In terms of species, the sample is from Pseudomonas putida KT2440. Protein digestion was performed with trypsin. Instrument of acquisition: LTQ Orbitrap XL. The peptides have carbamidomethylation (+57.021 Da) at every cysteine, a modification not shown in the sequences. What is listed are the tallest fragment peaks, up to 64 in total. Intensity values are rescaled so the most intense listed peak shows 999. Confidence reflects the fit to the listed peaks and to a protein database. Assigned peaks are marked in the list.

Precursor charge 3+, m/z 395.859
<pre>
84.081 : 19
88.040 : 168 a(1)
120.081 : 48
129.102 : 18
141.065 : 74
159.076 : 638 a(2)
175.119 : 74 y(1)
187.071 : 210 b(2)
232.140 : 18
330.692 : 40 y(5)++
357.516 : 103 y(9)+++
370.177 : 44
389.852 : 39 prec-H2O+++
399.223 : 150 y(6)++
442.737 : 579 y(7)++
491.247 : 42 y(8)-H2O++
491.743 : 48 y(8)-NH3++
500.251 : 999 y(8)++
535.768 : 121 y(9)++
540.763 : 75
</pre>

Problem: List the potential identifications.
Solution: {"DADSHRELSR": "99%"}